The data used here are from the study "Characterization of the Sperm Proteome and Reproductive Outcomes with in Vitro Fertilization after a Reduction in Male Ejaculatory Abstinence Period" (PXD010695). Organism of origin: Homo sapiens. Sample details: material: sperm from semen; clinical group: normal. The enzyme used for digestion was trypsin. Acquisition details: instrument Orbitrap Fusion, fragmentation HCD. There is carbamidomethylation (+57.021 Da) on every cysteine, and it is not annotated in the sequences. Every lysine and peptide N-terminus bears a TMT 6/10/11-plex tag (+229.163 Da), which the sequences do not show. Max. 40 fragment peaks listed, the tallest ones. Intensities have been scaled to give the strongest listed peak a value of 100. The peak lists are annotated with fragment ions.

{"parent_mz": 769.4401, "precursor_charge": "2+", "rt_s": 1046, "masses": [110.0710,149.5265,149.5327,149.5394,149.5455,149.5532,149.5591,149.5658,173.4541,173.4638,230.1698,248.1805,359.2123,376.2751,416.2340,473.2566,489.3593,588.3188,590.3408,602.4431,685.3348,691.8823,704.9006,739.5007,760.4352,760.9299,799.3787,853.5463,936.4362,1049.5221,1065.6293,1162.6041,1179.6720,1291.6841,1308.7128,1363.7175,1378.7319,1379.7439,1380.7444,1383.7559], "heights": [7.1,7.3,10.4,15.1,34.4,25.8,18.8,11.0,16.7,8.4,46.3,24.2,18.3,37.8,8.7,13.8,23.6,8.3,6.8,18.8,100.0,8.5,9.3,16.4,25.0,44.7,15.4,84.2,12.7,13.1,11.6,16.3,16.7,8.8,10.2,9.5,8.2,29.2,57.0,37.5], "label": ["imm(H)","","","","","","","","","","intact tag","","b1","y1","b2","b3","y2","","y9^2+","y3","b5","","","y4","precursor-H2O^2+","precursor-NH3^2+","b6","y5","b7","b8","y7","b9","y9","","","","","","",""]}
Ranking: {"EGGPN[Deamidated]NHLLK": "99%"}
Molecular formula: C62[13C]8H114N16[15N]2O20 | Bonds covered: 8 of 9 | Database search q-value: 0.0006 | Protein match: Carboxypeptidase E (CPE, P16870) | Neutral mass: 1536.866 Da